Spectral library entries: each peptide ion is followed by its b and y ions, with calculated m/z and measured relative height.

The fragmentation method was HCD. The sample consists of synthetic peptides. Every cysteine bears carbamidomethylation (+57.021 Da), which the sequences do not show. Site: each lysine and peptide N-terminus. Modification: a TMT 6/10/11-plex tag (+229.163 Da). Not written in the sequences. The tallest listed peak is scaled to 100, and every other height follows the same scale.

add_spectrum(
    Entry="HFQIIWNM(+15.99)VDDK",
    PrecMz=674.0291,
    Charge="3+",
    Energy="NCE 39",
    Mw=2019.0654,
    mz_values=np.array([257.65, 321.68, 367.23, 376.28, 378.22, 426.72, 434.77, 491.30, 514.30, 527.81, 584.83, 606.33, 642.36, 658.34, 705.40, 755.44, 852.43, 868.52, 966.48, 1054.60, 1152.56, 1168.65]),
    intensity_values=np.array([2, 100, 37, 70, 41, 2, 5, 51, 35, 8, 10, 78, 94, 2, 33, 63, 5, 37, 4, 2, 1, 2]),
    ion=["b2^2", "b3^2", "b1", "y1", "b4^2", "y5^2", "b5^2", "y2", "b2", "b6^2", "b7^2", "y3", "b3", "b8^2", "y4", "b4", "y5", "b5", "y6", "b6", "y7", "b7"]
)

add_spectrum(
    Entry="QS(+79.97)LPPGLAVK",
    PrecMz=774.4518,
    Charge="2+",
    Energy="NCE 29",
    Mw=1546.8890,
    mz_values=np.array([358.23, 376.28, 455.80, 475.34, 512.34, 525.23, 546.38, 638.31, 659.47, 813.54, 910.59, 1002.52, 1023.68, 1073.56, 1172.63, 1190.67]),
    intensity_values=np.array([31, 34, 11, 12, 13, 10, 13, 9, 3, 17, 100, 2, 16, 2, 3, 2]),
    ion=["b1", "y1", "y7^2", "y2", "y8^2", "b2", "y3", "b3", "y4", "y6", "y7", "b7", "y8", "b8", "b9", "y9"]
)

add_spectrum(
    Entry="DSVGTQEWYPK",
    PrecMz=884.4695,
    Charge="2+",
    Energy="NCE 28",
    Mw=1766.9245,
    mz_values=np.array([345.20, 376.28, 432.23, 473.33, 531.30, 588.32, 636.39, 689.37, 817.43, 822.47, 946.47, 951.51, 1079.57, 1132.55, 1180.62, 1237.64, 1295.61, 1336.71, 1423.74]),
    intensity_values=np.array([19, 6, 9, 100, 16, 7, 23, 8, 10, 16, 25, 8, 5, 22, 2, 12, 37, 2, 5]),
    ion=["b1", "y1", "b2", "y2", "b3", "b4", "y3", "b5", "b6", "y4", "b7", "y5", "y6", "b8", "y7", "y8", "b9", "y9", "y10"]
)

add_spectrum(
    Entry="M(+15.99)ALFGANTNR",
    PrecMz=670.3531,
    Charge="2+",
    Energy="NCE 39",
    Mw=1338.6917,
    mz_values=np.array([175.12, 289.16, 377.21, 390.21, 448.24, 504.25, 561.33, 575.29, 632.31, 779.38, 836.45, 892.46, 963.50]),
    intensity_values=np.array([100, 19, 24, 10, 17, 9, 12, 14, 40, 33, 6, 24, 50]),
    ion=["y1", "y2", "b1", "y3", "b2", "y4", "b3", "y5", "y6", "y7", "b6", "y8", "y9"]
)

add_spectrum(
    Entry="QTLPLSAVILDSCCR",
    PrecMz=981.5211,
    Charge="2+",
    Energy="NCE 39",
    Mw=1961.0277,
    mz_values=np.array([175.12, 335.15, 358.23, 459.28, 495.18, 572.36, 582.21, 669.41, 697.24, 782.50, 810.32, 869.53, 923.41, 940.57, 1022.48, 1039.63, 1093.51, 1152.72, 1180.54, 1293.63, 1380.83, 1390.68, 1503.77, 1604.81]),
    intensity_values=np.array([13, 5, 64, 88, 4, 60, 100, 4, 6, 7, 5, 7, 6, 10, 3, 7, 4, 4, 5, 2, 2, 27, 4, 3]),
    ion=["y1", "y2", "b1", "b2", "y3", "b3", "y4", "b4", "y5", "b5", "y6", "b6", "y7", "b7", "y8", "b8", "y9", "b9", "y10", "y11", "b11", "y12", "y13", "y14"]
)

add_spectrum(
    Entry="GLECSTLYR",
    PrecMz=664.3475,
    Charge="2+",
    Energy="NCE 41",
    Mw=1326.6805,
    mz_values=np.array([175.12, 287.19, 338.18, 400.28, 451.27, 529.32, 689.35, 776.38, 799.38, 877.43, 990.51, 1153.58]),
    intensity_values=np.array([100, 16, 10, 30, 9, 55, 31, 16, 27, 60, 12, 26]),
    ion=["y1", "b1", "y2", "b2", "y3", "b3", "b4", "b5", "y6", "b6", "b7", "b8"]
)

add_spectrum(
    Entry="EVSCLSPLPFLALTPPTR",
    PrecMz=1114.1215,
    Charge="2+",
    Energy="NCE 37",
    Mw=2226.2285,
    mz_values=np.array([175.12, 359.21, 373.22, 458.28, 470.27, 545.31, 571.32, 684.40, 705.34, 755.44, 818.43, 868.53, 905.46, 1002.51, 1015.59, 1112.65, 1115.60, 1225.73, 1322.78, 1359.72, 1409.82, 1522.90, 1543.84, 1682.93, 1769.96]),
    intensity_values=np.array([12, 100, 4, 48, 65, 30, 12, 7, 55, 10, 37, 6, 50, 3, 3, 22, 22, 2, 28, 3, 17, 4, 2, 2, 4]),
    ion=["y1", "b1", "y3", "b2", "y4", "b3", "y5", "y6", "b4", "y7", "b5", "y8", "b6", "b7", "y9", "y10", "b8", "y11", "y12", "b10", "y13", "y14", "b12", "y15", "y16"]
)

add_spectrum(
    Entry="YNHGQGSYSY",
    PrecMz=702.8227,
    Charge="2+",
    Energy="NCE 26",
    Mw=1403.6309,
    mz_values=np.array([182.08, 269.11, 393.23, 415.21, 432.18, 443.72, 487.24, 507.28, 568.77, 576.23, 612.29, 644.34, 701.36, 704.29, 761.31, 829.42, 886.44, 898.37, 973.47, 1136.53]),
    intensity_values=np.array([5, 17, 2, 26, 6, 39, 64, 12, 67, 5, 100, 47, 23, 5, 11, 34, 15, 6, 21, 8]),
    ion=["y1", "y2", "b1", "b5^2", "y3", "b6^2", "b7^2", "b2", "b8^2", "y5", "b9^2", "b3", "b4", "y6", "y7", "b5", "b6", "y8", "b7", "b8"]
)